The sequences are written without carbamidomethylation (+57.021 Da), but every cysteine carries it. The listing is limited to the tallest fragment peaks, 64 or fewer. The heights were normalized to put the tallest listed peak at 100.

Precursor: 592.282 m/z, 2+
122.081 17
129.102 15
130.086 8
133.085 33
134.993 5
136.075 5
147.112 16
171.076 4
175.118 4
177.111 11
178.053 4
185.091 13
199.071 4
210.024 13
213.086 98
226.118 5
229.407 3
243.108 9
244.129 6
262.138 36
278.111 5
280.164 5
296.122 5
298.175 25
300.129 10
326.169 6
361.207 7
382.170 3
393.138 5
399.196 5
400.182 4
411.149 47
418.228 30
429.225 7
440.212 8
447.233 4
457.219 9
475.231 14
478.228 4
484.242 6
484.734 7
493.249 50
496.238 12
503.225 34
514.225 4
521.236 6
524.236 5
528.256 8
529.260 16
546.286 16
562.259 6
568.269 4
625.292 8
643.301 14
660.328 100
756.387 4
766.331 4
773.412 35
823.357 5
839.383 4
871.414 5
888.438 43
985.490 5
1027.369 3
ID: [Gln->pyro-Glu]-QSPDINQGVDK (99%)
Calculated monoisotopic mass: 1182.5517 Da
Bonds covered: 9 of 10
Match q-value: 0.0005
Species: Vibrio cholerae
Neutral mass: 1182.549 Da
Order taken from the database: Q1-S2
Interpreted peaks:
| m/z | ion |
|---|---|
| 660.328 | y6 |
| 213.086 | internal PD |
| 493.249 | y9++ |
| 411.149 | b4 |
| 888.438 | y8 |
| 262.138 | y2 |
| 773.412 | y7 |
| 418.228 | y4 |
| 529.260 | y5-NH3 |
| 147.112 | y1 |
| 546.286 | y5 |
| 129.102 | y1-H2O |
| 643.301 | y6-NH3 |
| 185.091 | internal SP |
| 496.238 | a5 |
| 300.129 | internal NQG |
| 243.108 | internal NQ |
| 130.086 | y1-NH3 |
| 440.212 | internal PDIN |
| 528.256 | y10-NH3++ |
| 625.292 | internal PDINQG |
| 484.734 | y9-NH3++ |
| 361.207 | y3 |
| 326.169 | internal PDI |
| 244.129 | y2-H2O |
| 484.242 | y9-H2O++ |
| 399.196 | internal NQGV |
| 296.122 | b3 |
| 278.111 | b3-H2O |
| 524.236 | b5 |
| 985.490 | y9 |
| 393.138 | b4-H2O |
| 871.414 | y8-NH3 |
| 823.357 | b8 |
| 400.182 | internal QGVD |
| 568.269 | internal PDINQ |
| 766.331 | b7 |
| 171.076 | a2 |
| 199.071 | b2 |
| 756.387 | y7-NH3 |

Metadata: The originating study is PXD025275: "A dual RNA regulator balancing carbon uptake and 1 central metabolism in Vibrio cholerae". The sample derives from Vibrio cholerae O1 biovar El Tor str. N16961. The protein sample was treated with trypsin for digestion. Run on Q Exactive Plus, fragmented with HCD.